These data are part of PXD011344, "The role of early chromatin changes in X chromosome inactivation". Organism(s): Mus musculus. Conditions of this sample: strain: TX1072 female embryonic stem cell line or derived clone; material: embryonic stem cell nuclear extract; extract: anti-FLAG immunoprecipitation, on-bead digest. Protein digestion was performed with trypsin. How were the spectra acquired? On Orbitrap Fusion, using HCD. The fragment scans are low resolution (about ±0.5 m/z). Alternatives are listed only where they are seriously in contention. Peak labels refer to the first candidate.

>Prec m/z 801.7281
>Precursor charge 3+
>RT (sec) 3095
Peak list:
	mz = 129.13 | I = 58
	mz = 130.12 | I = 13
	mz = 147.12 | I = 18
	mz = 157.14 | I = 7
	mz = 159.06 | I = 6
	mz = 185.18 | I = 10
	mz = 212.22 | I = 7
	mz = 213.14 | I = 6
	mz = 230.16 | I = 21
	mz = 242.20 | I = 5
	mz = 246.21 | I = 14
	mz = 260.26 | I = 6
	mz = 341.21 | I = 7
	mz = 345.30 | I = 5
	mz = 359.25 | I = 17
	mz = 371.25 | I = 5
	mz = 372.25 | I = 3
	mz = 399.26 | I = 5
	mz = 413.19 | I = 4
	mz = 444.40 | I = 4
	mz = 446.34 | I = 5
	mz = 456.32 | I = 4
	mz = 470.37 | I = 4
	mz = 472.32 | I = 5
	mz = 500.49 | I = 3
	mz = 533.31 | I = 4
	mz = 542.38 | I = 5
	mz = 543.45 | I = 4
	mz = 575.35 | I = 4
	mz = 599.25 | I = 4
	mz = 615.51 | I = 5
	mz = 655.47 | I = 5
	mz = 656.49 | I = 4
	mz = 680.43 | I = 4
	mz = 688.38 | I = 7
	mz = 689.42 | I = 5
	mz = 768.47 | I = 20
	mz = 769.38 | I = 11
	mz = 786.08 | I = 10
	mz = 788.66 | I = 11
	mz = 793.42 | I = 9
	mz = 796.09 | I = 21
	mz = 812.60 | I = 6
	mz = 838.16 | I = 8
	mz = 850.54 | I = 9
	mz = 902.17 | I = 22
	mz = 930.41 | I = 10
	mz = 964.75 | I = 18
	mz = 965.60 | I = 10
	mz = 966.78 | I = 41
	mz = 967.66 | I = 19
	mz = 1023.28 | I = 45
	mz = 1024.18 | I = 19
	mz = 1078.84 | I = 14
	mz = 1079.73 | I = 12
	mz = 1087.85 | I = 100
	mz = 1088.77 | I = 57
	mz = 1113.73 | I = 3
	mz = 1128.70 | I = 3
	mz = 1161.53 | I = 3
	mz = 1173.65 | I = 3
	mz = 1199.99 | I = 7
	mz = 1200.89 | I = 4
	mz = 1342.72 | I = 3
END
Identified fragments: 1087.85 y18++ | 129.13 y1-H2O | 1023.28 y17++ | 966.78 y16++ | 902.17 y15++ | 796.09 parent-H2O+++ | 230.16 b2 | 768.47 y19+++ | 964.75 b16++ | 147.12 y1 | 359.25 b3 | 246.21 y2 | 788.66 y13++ | 838.16 y14++ | 212.22 b2-H2O | 345.30 y3 | 472.32 b4 | 680.43 y6 | 533.31 y5 | 1128.70 y10
Interpretation: TKEIEQVYRQDCETFGMVVK
How sure: firm
Mods: none
Matched intensity: 56%
Protein: Periphilin-1 (Pphln1, Q8K2H1)
Location: 312-331
Observed mass: 2402.162 Da
Order not fixed by the main ion series: Y8-Q10, D11-T14